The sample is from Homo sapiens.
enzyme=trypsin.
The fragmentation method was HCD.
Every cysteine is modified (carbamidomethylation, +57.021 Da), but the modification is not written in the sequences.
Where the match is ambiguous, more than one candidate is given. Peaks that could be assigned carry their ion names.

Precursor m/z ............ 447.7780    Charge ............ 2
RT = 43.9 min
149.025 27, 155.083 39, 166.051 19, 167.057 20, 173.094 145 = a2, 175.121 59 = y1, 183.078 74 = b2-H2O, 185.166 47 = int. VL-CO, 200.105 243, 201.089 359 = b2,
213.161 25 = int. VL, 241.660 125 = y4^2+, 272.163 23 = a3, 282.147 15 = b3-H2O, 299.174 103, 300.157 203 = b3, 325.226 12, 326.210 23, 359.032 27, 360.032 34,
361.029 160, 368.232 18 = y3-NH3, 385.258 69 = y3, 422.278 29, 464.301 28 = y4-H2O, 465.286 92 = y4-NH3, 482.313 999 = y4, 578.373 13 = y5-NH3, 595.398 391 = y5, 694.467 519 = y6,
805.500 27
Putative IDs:
1. AQ[Deamidated]VLPPLR	high, 99%
Modifications: deamidation on Q2
Molecular formula: C41H71N11O11
Bonds covered: 5 of 7
Protein: Chaperone Ric-8A (RIC8A, Q9NPQ8)
Organism: Homo sapiens
Precursor neutral mass: 893.541 Da